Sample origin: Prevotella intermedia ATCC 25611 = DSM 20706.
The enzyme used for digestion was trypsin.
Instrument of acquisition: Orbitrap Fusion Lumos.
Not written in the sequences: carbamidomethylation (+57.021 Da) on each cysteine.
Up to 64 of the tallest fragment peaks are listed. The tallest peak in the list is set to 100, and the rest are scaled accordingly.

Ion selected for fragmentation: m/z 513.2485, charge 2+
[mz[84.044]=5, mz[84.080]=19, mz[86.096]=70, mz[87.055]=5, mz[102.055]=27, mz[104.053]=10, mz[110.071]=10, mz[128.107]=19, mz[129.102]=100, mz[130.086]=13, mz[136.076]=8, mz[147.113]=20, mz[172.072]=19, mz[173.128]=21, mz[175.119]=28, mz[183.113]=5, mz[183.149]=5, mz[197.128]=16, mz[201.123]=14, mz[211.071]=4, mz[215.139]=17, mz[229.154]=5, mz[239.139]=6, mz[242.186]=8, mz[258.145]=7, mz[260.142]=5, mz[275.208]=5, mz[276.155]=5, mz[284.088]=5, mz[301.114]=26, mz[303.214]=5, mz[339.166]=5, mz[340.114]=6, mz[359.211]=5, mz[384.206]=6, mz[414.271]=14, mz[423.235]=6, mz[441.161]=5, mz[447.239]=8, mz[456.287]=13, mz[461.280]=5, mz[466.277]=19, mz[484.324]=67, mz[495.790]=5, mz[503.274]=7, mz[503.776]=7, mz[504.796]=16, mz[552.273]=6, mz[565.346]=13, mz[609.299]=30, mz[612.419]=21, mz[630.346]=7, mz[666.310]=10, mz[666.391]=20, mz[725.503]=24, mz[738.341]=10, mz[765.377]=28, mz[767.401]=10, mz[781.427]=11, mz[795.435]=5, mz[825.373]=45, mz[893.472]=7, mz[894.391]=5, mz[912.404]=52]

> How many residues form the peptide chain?
The peptide is 9 residues long.

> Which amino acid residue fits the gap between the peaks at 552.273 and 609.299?
Gap 57.026: glycine (G), residue mass 57.021.

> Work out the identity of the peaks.
175.12: y1
423.24: y3
552.27: y4
609.30: y5
738.34: y6
825.37: y7
912.40: y8
201.12: b2
894.39: y8-H2O
183.11: b2-H2O
173.13: a2
84.04: Imm-E-H2O
86.10: Imm-L/I
102.06: Imm-E

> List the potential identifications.
1. ISSEGETFR 0.99
Probably co-isolated: NGELKPVIR (2+, m/z 513.31): b2 172.07, b3 301.11, y4 484.32, y5 612.42, y6 725.50